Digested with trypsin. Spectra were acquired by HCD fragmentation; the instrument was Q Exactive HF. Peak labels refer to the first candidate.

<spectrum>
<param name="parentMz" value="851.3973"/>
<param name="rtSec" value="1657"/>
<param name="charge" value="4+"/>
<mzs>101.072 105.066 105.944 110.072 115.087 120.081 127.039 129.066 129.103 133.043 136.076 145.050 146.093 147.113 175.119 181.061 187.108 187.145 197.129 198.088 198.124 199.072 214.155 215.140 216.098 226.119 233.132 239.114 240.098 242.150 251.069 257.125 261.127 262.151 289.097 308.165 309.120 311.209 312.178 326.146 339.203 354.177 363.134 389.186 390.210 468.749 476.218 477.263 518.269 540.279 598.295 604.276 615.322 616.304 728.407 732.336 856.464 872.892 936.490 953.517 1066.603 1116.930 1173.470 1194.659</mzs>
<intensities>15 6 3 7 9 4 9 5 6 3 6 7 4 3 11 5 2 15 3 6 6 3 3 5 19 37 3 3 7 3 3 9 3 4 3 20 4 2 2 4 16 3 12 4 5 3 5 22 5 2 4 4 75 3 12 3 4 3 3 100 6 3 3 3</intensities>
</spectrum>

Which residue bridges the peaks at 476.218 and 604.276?
The spacing of 128.058 matches glutamine (Q), whose residue mass is 128.059.

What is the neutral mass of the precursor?
It comes to 3401.560 Da, via (m/z − 1.00728) × 4.

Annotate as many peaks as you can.
  175.119 y1 +R
  262.151 y2 +S
  390.210 y3 +Q
  518.269 y4 +Q
  615.322 y5 +P
  308.165 y5²⁺
  728.407 y6 +I
  856.464 y7 +Q
  953.517 y8 +P
  477.263 y8²⁺
  1066.603 y9 +L
  1194.659 y10 +Q
  216.098 b2 +SQ
  363.134 b3 +M(+15.99)
  476.218 b4 +L
  604.276 b5 +Q
  732.336 b6 +Q
  598.295 y5-NH3
  936.490 y8-NH3
  468.749 y8-NH3²⁺
  198.088 b2-H2O
  199.072 b2-NH3
  540.279 b5-CH4SO
  198.124 int. PQ-CO
  214.155 int. LQ-CO
  226.119 int. PQ
  233.132 int. M(+15.99)L-CO
  242.150 int. LQ
  257.125 int. QQ
  261.127 int. M(+15.99)L
  289.097 int. QC(+57.02)
  339.203 int. QLP
  354.177 int. PQQ
  389.186 int. QM(+15.99)L
  101.072 imm(Q)
  110.072 imm(H)
  133.043 imm(C(cam))

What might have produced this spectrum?
SQM(+15.99)LQQSSSHVM(+15.99)QQQC(+57.02)C(+57.02)QQLPQIPQQSR
Certainty: almost certain

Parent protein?
Low-molecular-weight glutenin subunit Glu-D3 (X2JBS3, Triticum aestivum), residues 171 to 198.

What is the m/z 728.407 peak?
mz=728.407; ion=y6; description=the last 6 residues (IPQQSR), charge 1+